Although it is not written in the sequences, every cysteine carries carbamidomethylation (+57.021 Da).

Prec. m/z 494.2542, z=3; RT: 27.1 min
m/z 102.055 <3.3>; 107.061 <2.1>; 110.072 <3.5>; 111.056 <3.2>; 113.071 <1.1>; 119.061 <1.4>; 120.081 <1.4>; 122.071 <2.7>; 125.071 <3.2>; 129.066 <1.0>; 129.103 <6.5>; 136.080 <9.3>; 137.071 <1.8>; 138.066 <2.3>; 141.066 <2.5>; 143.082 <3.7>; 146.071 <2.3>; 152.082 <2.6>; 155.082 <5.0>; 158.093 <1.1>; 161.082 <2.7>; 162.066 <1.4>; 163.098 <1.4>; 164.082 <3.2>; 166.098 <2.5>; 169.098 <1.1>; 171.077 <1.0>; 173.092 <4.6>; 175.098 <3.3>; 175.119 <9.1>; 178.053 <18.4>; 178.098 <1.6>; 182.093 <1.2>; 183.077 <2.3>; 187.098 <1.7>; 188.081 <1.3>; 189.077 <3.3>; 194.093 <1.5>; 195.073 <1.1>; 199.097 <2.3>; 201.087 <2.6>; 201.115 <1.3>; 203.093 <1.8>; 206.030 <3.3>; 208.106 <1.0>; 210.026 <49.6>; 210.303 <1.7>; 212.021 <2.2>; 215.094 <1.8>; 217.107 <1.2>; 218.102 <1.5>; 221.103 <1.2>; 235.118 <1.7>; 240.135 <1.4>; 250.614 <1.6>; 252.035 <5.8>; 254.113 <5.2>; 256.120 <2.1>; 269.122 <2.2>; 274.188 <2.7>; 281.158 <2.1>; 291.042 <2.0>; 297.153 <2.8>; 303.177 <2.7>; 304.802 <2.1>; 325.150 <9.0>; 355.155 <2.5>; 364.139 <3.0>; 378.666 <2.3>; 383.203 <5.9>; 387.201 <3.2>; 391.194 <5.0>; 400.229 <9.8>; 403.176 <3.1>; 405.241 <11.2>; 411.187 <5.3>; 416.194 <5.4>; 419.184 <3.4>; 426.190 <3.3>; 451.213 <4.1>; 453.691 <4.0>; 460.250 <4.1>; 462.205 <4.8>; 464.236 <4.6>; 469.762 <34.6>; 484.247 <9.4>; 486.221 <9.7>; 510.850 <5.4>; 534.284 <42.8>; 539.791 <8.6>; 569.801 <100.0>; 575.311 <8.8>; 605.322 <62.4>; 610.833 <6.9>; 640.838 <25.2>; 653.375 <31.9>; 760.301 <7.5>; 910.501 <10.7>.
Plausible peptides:
- EAAAAEERPGVPGAR (confidence 0.99)
PTMs: none | Calculated mass: 1479.7430 Da | Bonds covered: 10 of 14 | Taxon: Chlamydomonas reinhardtii | Neutral mass: 1479.741 Da | Order taken from the database: E1-A2, P9-V11, G13-A14
Peak identities: 102.06 a1+; 129.07 int GA; 143.08 int AA; 155.08 int PG; 158.09 y1-NH3+; 173.09 a2+; 175.12 y1+; 183.08 b2-H2O+; 201.09 b2+; 254.11 b3-H2O+; 303.18 y3+; 325.15 b4-H2O+; 383.20 y4-NH3+; 400.23 y4+; 405.24 y8++; 469.76 y9++; 534.28 y10++; 569.80 y11++; 605.32 y12++; 640.84 y13++; 653.38 y7+

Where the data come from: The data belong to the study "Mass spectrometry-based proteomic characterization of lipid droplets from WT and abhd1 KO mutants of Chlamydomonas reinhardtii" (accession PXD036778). Sampled organism(s): Chlamydomonas reinhardtii. Sample conditions: material: isolated lipid droplets; treatment: nitrogen starvation; genotype: wild type. Proteolytic enzyme: trypsin. Acquired on Q Exactive HF.